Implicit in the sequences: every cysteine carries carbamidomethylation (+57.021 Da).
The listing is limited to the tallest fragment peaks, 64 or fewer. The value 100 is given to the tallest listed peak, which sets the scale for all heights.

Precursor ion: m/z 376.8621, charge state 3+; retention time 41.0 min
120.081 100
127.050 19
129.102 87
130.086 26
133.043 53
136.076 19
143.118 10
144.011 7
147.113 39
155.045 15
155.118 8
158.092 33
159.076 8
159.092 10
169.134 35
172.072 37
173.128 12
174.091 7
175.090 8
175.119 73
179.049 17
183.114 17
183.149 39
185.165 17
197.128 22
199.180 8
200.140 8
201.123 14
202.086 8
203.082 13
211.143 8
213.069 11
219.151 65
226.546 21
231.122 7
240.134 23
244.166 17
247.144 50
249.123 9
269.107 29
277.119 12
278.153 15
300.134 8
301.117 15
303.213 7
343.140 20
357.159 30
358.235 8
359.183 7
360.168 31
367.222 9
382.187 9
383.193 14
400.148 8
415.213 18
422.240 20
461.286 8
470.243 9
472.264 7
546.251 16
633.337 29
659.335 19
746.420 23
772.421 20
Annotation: 147.11 y1, 278.15 y2, 415.21 y3, 546.25 y4, 659.34 y5, 772.42 y6, 357.16 b3, 470.24 b4, 129.10 y1-18, 130.09 y1-17, 133.04 a1
Rank 1: CPVIIMHMK [confident, 99%]
Modifications: only the fixed ones
Elemental formula: C49H85N13O11S3
Monoisotopic mass: 1127.5654 Da
Error: -0.8 ppm
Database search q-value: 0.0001
Species: Fervidobacterium pennivorans
Observed mass: 1127.564 Da
Order not fixed by the main ion series: C1-V3

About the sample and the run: Origin (species): Fervidobacterium pennivorans DSM 9078. Sample conditions: strain: DSM 9078; genome: CP003260. The protease used was trypsin. Instrument used: Orbitrap Exploris 480.